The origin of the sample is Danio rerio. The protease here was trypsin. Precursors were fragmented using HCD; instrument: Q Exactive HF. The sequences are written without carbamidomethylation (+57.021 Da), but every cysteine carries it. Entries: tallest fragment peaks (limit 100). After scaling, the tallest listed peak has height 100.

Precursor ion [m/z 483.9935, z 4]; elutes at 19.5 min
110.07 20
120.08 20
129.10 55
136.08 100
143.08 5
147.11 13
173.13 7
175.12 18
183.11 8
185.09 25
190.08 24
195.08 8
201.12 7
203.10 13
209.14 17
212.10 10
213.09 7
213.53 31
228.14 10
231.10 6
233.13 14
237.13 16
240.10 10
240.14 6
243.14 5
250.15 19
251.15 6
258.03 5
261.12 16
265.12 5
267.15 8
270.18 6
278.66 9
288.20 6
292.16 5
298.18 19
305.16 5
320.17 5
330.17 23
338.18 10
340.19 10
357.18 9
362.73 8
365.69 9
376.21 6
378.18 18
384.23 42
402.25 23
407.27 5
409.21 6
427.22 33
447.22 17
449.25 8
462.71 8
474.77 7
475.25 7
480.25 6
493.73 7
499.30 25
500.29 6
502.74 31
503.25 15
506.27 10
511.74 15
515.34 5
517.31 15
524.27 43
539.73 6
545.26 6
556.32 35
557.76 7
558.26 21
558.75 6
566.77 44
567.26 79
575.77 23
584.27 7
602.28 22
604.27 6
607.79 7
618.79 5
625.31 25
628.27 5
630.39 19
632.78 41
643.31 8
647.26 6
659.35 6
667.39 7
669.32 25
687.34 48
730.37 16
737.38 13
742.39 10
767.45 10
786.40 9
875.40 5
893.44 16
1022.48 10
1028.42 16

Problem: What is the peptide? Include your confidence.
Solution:
1) HVSEQDRPEEGLGPNIR (confidence 99%)

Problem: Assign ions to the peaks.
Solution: 110.07 is H immonium; 175.12 is y1; 209.14 is a2; 237.13 is b2; 250.15 is y4 2+; 278.66 is y5 2+; 288.20 is y2; 402.25 is y3; 499.30 is y4; 556.32 is y5; 604.27 is b10 2+; 632.78 is b11 2+